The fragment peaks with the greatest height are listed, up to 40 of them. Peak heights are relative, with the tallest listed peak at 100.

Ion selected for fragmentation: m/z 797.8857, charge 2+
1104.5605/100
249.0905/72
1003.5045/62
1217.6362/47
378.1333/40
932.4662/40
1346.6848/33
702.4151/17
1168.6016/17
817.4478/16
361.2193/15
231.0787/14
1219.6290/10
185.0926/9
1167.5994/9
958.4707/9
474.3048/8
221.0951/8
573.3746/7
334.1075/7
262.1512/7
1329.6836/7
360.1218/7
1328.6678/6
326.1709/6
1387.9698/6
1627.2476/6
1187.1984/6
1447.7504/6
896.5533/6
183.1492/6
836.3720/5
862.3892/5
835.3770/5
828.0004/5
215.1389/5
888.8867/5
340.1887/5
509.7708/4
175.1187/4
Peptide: M(ox)TELTADDEVIVSR
Conf.: 99%
Modified residues: oxidation on M1 | Molecular formula: C65H111N17O27S | Precursor error: +0.8 ppm | Share of listed intensity explained: 80% | Bonds covered: 12 of 13 | Source protein: NAD kinase (nadK, Q6MII5) | Protein positions: 261-274 | Neutral mass: 1593.757 Da | Stretches of unproven order: M1-T2
Peak annotations: y1 at 175.12, b2-CH4SO at 185.09, internal LT at 215.14, a2 at 221.10, b2-H2O at 231.08, b2 at 249.09, y2 at 262.15, b3-H2O at 360.12, y3 at 361.22, b3 at 378.13, y4 at 474.30, y5 at 573.37, y6 at 702.42, y7 at 817.45, y8 at 932.47, y9 at 1003.50, y10 at 1104.56, y11 at 1217.64, y12-H2O at 1328.67, y12 at 1346.68

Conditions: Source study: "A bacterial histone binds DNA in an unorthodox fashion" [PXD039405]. The sample: organism: Bdellovibrio bacteriovorus; material: cells; extract: whole cell extract; method: Q Exactive, HCD, 120 min gradient. Cleaved with trypsin. The spectra were recorded with HCD fragmentation.